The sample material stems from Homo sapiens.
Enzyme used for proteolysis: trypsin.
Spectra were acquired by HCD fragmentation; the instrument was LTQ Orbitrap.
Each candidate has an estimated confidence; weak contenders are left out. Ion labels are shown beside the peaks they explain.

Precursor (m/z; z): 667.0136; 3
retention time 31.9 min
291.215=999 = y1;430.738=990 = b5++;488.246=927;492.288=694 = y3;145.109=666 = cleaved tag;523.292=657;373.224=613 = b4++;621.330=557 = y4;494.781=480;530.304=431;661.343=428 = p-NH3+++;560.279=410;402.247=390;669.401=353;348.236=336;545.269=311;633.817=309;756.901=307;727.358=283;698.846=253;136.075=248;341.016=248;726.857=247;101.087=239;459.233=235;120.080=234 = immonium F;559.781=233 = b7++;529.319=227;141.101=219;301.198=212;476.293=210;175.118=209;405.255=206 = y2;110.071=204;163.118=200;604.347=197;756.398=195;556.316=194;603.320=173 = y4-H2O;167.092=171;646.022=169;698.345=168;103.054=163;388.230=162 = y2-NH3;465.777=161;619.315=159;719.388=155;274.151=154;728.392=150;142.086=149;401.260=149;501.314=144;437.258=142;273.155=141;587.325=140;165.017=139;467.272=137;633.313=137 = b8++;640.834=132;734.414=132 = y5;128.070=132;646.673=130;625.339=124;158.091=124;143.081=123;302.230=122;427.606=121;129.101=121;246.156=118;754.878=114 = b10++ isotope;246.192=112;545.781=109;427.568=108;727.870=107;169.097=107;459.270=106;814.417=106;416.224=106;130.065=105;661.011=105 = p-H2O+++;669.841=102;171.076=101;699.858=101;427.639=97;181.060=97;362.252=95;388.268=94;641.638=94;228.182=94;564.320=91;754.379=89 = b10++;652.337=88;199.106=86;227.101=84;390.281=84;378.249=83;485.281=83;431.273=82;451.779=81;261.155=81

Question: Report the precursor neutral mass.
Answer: Mass (neutral) 1998.019 Da, computed as (m/z − 1.00728) × 3.

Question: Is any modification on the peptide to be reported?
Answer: Yes, the peptide is modified: an iTRAQ 4-plex tag on the N-terminus, an iTRAQ 4-plex tag on K3 and an iTRAQ 4-plex tag on K13.

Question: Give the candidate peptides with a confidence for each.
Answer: [+144.1021]-VNK[+144.1021]DDEEFIESNK[+144.1021], 99%

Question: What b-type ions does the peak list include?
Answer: b4, b5, b7, b8 and b10.

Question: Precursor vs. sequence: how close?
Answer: Calculated m/z: 667.0163; error: -4.1 ppm.

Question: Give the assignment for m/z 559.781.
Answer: At m/z 559.781: b7++, corresponding to the first 7 residues (VNKDDEE), charge 2+.